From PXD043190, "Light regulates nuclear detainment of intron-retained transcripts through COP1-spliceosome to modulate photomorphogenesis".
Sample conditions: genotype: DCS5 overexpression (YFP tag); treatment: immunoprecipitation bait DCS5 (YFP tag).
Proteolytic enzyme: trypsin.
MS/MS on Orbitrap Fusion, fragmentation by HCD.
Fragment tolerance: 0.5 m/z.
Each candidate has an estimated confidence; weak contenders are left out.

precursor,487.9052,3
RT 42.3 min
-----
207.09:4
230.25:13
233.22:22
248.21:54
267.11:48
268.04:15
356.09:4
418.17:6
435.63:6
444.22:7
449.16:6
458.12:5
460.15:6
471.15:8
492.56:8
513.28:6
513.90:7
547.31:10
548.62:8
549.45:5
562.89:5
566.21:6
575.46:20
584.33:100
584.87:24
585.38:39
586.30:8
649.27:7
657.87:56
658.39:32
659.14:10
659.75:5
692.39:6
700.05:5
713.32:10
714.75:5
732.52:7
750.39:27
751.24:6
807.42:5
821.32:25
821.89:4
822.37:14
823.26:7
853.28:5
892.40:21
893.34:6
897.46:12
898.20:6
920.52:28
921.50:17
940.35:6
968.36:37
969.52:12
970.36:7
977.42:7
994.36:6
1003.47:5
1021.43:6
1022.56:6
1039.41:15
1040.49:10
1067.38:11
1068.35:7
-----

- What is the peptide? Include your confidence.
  {"FFADRDYEAVTK": "very strong"}

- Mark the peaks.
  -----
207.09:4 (?)
230.25:13 (y2-H2O)
233.22:22 (?)
248.21:54 (y2)
267.11:48 (a2)
268.04:15 (?)
356.09:4 (?)
418.17:6 (y4)
435.63:6 (?)
444.22:7 (?)
449.16:6 (?)
458.12:5 (b7(2+))
460.15:6 (?)
471.15:8 (?)
492.56:8 (?)
513.28:6 (?)
513.90:7 (?)
547.31:10 (y5)
548.62:8 (y9(2+))
549.45:5 (?)
562.89:5 (?)
566.21:6 (?)
575.46:20 (y10-H2O(2+))
584.33:100 (y10(2+))
584.87:24 (?)
585.38:39 (?)
586.30:8 (?)
649.27:7 (?)
657.87:56 (y11(2+))
658.39:32 (?)
659.14:10 (?)
659.75:5 (?)
692.39:6 (?)
700.05:5 (?)
713.32:10 (?)
714.75:5 (?)
732.52:7 (?)
750.39:27 (?)
751.24:6 (?)
807.42:5 (?)
821.32:25 (?)
821.89:4 (?)
822.37:14 (?)
823.26:7 (?)
853.28:5 (?)
892.40:21 (?)
893.34:6 (?)
897.46:12 (b7-H2O)
898.20:6 (?)
920.52:28 (?)
921.50:17 (?)
940.35:6 (?)
968.36:37 (?)
969.52:12 (?)
970.36:7 (?)
977.42:7 (?)
994.36:6 (?)
1003.47:5 (?)
1021.43:6 (?)
1022.56:6 (?)
1039.41:15 (?)
1040.49:10 (?)
1067.38:11 (?)
1068.35:7 (?)
-----